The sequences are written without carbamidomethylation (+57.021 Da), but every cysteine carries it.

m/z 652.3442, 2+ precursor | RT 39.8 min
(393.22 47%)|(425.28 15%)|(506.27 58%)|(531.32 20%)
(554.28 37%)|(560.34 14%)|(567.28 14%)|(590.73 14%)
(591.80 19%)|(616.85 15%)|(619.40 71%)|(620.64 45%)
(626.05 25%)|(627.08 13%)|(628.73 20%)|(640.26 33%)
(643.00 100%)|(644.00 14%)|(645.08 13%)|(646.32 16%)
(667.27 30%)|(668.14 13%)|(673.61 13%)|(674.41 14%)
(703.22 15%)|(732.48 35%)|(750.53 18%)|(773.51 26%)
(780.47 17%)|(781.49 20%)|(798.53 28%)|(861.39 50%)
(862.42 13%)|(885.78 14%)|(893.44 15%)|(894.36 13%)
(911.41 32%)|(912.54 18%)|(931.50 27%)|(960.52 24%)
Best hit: EDVVEILLN[Deamidated]MK
Probability: 90%
Could also be: none found
Modifications: deamidation on N9; Formula: C57H98N12O20S; Mass error: -0.2 ppm; Cleavages seen: 6 of 10; Order not fixed by the main ion series: E1-V3, N9-K11
Peak annotations:
y3: 393.22
b4-H2O: 425.28
y4: 506.27
b5-H2O: 554.28
y5: 619.40
b6-H2O: 667.27
b6-H2O M+1: 668.14
y6: 732.48
b7-H2O: 780.47
b7: 798.53
y7: 861.39
y7 M+1: 862.42
b8-H2O: 893.44
b8: 911.41
b8 M+1: 912.54
y8: 960.52

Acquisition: Species: Eubacterium limosum. Sample details: strain: ATCC 8486; material: cells; medium: defined medium with 50 mM proline betaine; treatment: growth substrate proline betaine. Protein cleavage by trypsin. Acquisition was done on Orbitrap Fusion. Fragment masses are of low resolution, good to about 0.5 m/z.